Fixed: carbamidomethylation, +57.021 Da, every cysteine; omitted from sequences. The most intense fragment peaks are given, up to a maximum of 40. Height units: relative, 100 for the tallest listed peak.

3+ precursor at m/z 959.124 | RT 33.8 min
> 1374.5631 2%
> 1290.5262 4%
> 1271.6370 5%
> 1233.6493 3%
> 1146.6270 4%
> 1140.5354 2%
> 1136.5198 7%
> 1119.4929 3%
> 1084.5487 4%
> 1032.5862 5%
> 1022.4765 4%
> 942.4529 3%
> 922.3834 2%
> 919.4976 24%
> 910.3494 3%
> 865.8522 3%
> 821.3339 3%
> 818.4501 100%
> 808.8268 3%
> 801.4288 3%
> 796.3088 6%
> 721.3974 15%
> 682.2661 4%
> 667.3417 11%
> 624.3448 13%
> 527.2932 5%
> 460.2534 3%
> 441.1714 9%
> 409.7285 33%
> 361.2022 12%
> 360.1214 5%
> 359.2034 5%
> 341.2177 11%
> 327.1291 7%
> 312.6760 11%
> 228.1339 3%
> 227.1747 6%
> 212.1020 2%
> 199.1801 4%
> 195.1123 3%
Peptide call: IINPNDPEENPDM[Oxidation]FSNLTPPPPAPSR (99%)
Formula: C125H191N33O43S; Matched intensity: 89%; Cleavages seen: 14 of 25; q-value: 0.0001; Protein: RPM1-interacting protein 4 (RIN4, A0A1P8SF00); Measured neutral mass: 2874.350 Da
Ion assignments:
mz,ion
195.1123,internal PP
199.1801,a2
212.1020,internal NP
227.1747,b2
228.1339,internal IN
312.6760,y6(2+)
327.1291,internal PND
341.2177,b3
359.2034,y3
360.1214,internal PDM[Oxidation]
361.2022,y7(2+)
409.7285,y8(2+)
441.1714,internal NPND
460.2534,y9(2+)
527.2932,y5
624.3448,y6
667.3417,b6
682.2661,internal PNDPEE
721.3974,y7
801.4288,y8-NH3
818.4501,y8
919.4976,y9
1022.4765,b9
1032.5862,y10
1119.4929,b10-NH3
1136.5198,b10
1146.6270,y11
1233.6493,y12

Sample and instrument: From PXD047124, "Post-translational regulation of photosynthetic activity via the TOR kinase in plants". Organism: Nicotiana benthamiana. Recorded for this sample: material: leaf; treatment: biotin labelling; extract: streptavidin enrichment of biotinylated proteins. The protease used was trypsin. Precursors were fragmented using HCD; instrument: Q Exactive.